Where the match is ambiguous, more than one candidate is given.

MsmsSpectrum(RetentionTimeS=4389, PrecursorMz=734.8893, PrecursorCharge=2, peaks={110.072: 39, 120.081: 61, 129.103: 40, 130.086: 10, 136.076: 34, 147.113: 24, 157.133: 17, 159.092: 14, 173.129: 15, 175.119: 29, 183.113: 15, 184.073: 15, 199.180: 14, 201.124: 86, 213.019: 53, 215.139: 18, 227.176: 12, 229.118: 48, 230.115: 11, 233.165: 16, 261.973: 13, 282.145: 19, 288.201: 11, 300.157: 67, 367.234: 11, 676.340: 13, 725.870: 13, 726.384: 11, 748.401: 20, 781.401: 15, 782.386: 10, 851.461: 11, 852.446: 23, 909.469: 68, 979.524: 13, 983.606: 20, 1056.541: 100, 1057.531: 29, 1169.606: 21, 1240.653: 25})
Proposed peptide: EVAIFGAASELFSK, 99%
PTMs: none
Molecular formula: C68H105N15O21
Calculated mass: 1467.7609 Da
Mass error: +2.1 ppm
From protein: hydroxymethylglutaryl-CoA lyase (hmgcl, Q7ZV32)
Protein positions: 138-151
Species: Danio rerio
Measured neutral mass: 1467.764 Da
Order not shown by the fragments: E1-V2, A8-S13
Fragment assignments: 1056.541 y10, 201.124 a2, 909.469 y9, 300.157 b3, 120.081 immonium F, 229.118 b2, 129.103 y1-H2O, 1240.653 y12, 147.113 y1, 852.446 y8, 1169.606 y11, 282.145 b3-H2O, 781.401 y7, 725.870 precursor-H2O^2, 230.115 internal AAS, 726.384 precursor-NH3^2, 130.086 y1-NH3

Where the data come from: The sample material stems from Danio rerio. Conditions of this sample: material: gastrointestinal tract. Protease used: trypsin. Instrument: Q Exactive HF (fragmentation by HCD).